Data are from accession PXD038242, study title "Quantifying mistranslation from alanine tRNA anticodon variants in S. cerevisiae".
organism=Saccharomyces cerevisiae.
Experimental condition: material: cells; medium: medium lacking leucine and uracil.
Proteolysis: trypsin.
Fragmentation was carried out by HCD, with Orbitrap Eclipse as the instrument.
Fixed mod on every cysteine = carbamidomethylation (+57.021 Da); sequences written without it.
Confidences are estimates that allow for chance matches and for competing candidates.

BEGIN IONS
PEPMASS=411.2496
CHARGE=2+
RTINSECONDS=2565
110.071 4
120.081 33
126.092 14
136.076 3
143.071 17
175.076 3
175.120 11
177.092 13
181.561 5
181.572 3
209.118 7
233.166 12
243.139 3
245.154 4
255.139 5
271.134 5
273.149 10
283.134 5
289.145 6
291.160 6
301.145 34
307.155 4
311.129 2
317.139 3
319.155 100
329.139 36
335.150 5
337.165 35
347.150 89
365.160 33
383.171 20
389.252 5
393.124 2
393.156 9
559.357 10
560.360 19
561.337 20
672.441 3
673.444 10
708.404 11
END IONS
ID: IFSSLVR
Estimated confidence: fairly high
Chemical formula: C38H64N10O10
Calculated monoisotopic mass: 820.4807 Da
Bond coverage: 3 of 6
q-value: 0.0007
Protein: Cell morphogenesis protein PAG1 (TAO3, P40468)
Residues: 1540-1546
Protein's organism: Saccharomyces cerevisiae
Fragment matches: y1 (175.120), y5 (561.337), y6 (708.404), a2 (233.166), imm F (120.081)